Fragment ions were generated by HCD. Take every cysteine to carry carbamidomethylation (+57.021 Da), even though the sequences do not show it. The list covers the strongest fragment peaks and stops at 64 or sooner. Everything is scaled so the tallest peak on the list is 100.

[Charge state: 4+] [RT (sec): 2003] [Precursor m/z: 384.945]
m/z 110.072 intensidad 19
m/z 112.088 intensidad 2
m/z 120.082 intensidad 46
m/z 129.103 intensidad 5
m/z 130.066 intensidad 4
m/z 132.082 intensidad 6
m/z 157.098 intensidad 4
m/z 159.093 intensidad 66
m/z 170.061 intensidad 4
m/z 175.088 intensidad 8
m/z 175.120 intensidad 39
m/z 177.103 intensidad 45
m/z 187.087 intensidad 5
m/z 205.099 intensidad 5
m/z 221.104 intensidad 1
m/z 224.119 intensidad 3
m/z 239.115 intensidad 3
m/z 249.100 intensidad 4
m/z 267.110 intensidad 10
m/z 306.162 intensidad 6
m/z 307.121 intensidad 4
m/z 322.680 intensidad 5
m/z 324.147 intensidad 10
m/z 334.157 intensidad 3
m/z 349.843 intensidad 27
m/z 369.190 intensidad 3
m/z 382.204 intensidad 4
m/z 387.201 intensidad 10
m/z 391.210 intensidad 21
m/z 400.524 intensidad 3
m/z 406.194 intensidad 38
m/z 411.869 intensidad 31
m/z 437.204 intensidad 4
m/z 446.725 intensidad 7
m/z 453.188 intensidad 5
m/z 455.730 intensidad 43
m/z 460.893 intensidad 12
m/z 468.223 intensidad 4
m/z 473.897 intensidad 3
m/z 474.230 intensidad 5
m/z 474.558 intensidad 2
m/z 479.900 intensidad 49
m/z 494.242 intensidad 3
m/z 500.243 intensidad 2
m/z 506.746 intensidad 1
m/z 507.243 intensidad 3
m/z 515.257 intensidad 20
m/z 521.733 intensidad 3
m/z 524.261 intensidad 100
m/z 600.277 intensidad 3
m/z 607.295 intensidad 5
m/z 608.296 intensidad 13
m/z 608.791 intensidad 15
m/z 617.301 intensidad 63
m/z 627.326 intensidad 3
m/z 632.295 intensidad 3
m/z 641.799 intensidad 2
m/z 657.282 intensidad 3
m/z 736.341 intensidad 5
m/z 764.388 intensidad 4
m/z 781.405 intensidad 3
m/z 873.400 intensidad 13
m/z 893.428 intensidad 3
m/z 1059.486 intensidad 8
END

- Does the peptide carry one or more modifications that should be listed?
  No reportable modification.

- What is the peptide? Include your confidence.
  VGFWHEHTRPDR - 99%

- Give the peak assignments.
  110.072 H immonium | 112.088 R-NH3 immonium | 120.082 F immonium | 129.103 a2 | 157.098 b2 | 159.093 W immonium | 175.120 y1 | 177.103 GF-CO internal | 205.099 GF internal | 221.104 HT-H2O internal | 239.115 HT internal | 249.100 HE-H2O internal | 267.110 HE internal | 306.162 FW-CO internal | 322.680 y5++ | 324.147 WH internal | 334.157 FW internal | 349.843 y8+++ | 369.190 y3-H2O | 382.204 y6-H2O++ | 387.201 y3 | 391.210 y6++ | 411.869 y9+++ | 446.725 y7-H2O++ | 453.188 WHE internal | 455.730 y7++ | 460.893 y10+++ | 479.900 y11+++ | 515.257 y8-H2O++ | 524.261 y8++ | 608.296 y9-H2O++ | 608.791 y9-NH3++ | 617.301 y9++ | 627.326 y5-NH3 | 764.388 y6-NH3 | 781.405 y6 | 893.428 y7-NH3

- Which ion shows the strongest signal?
  The peak at m/z 524.261 is the ion y8++, which here means the last 8 residues (HEHTRPDR), charge 2+.